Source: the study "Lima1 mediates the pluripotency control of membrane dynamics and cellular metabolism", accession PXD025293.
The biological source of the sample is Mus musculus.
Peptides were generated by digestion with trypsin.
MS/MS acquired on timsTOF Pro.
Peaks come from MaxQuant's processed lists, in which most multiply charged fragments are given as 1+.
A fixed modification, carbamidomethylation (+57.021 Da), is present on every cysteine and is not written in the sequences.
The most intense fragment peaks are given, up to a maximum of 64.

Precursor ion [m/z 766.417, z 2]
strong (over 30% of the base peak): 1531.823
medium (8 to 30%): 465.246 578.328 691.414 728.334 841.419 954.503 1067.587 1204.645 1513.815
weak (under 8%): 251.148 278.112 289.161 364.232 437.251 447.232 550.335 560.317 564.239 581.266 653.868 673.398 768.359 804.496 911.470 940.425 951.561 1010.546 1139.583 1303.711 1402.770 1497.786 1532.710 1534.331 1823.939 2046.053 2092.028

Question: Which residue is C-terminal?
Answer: Arginine (R).

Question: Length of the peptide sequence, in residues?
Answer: Number of residues: 12.

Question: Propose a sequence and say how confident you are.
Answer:
1) EVVHLILFYENR [99%]

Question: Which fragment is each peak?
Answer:
m/z 251.148: internal-HL
m/z 289.161: y(2)
m/z 364.232: internal-HLI
m/z 437.251: a(4)
m/z 447.232: b(4)-18
m/z 465.246: b(4)
m/z 550.335: a(5)
m/z 560.317: b(5)-18
m/z 564.239: y(4)-17
m/z 578.328: b(5)
m/z 581.266: y(4)
m/z 673.398: b(6)-18
m/z 691.414: b(6)
m/z 728.334: y(5)
m/z 804.496: b(7)
m/z 841.419: y(6)
m/z 951.561: b(8)
m/z 954.503: y(7)
m/z 1067.587: y(8)
m/z 1204.645: y(9)
m/z 1303.711: y(10)
m/z 1402.770: y(11)
m/z 1531.823: precursor

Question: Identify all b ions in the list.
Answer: b4, b5, b6, b7 and b8.

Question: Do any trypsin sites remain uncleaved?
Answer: There are none.